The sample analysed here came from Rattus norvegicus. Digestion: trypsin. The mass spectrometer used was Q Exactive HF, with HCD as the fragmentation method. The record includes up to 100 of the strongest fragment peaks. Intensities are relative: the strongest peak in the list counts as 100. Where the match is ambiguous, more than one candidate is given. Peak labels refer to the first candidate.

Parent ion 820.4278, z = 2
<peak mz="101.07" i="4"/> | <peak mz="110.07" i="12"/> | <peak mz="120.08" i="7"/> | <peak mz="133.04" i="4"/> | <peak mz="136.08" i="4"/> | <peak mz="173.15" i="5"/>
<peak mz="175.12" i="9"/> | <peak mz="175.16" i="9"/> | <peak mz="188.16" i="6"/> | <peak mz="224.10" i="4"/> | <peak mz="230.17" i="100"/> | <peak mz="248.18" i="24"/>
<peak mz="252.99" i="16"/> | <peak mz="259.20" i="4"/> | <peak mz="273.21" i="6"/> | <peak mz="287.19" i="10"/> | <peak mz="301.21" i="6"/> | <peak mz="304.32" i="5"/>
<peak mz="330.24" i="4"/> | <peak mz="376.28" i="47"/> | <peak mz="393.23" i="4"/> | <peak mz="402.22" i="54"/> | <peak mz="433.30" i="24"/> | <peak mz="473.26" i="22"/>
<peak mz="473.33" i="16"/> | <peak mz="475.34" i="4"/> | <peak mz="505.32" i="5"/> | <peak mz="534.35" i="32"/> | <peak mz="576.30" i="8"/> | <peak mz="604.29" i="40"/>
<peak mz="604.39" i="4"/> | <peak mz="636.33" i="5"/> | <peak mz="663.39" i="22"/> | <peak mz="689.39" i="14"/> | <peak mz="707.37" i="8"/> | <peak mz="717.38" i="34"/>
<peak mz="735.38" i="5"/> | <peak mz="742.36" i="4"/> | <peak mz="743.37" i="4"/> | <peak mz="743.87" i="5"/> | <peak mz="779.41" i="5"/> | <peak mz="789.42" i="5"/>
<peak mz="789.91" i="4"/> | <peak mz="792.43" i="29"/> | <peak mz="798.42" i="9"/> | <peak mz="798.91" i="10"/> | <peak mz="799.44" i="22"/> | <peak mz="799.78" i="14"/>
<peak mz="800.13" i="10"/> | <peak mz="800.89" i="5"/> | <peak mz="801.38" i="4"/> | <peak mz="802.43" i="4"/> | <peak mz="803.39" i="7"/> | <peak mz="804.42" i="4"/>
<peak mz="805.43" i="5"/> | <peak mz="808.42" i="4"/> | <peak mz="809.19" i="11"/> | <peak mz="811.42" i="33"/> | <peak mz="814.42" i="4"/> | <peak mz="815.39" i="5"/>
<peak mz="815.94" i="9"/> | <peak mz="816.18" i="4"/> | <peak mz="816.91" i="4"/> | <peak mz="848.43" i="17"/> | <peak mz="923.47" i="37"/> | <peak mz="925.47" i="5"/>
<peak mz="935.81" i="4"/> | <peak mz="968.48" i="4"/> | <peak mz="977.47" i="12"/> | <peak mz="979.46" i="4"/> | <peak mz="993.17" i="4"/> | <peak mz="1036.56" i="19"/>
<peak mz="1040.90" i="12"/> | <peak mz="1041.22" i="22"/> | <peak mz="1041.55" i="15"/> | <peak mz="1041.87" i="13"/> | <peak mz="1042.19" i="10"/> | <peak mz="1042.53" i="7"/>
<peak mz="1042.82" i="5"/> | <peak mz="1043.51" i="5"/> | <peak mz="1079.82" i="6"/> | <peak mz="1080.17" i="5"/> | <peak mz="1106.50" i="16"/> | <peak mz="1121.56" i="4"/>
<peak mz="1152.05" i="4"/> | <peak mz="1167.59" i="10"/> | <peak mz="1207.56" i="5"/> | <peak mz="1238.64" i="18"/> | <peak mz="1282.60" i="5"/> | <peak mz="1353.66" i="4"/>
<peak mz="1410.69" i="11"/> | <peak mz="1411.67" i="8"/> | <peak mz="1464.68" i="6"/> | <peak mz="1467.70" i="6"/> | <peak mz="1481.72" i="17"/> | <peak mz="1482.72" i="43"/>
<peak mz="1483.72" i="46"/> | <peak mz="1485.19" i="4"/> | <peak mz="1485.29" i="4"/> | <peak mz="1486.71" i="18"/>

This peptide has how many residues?
11 amino acid residues.

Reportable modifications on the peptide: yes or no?
Yes, record a TMT 6/10/11-plex tag on the N-terminus and a TMT 6/10/11-plex tag on K11.

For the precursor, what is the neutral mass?
Mass (neutral) 1638.841 Da, computed as (m/z − 1.00728) × 2.

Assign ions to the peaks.
y1 +K[+229.1629] = 376.28; y2 +G = 433.30; y3 +T = 534.35; y4 +E = 663.39; y5 +E = 792.43; y6 +M = 923.47; y7 +I = 1036.56; y8 +M = 1167.59; y9 +A = 1238.64; y10 +D = 1353.66; b1 +[+229.1629]-G = 287.19; b2 +D = 402.22; b3 +A = 473.26; b4 +M = 604.29; b5 +I = 717.38; b6 +M = 848.43; b7 +E = 977.47; b8 +E = 1106.50; b9 +T = 1207.56; a1 = 259.20; a4 = 576.30; a5 = 689.39; prec-H2O++ = 811.42; cleaved tag = 230.17

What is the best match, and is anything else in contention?
[+229.1629]-GDAMIMEETGK[+229.1629]
Posterior probability: 99%

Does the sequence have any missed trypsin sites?
Count: 0.

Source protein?
Proliferation-associated protein 2G4 (Pa2g4, Q6AYD3), residues 52 to 62.

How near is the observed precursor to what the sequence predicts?
Referenced to the computed m/z of 820.4254, the error is +2.9 ppm.

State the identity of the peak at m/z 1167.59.
m/z 1167.59 represents y8, namely the last 8 residues (MIMEETGK), charge 1+.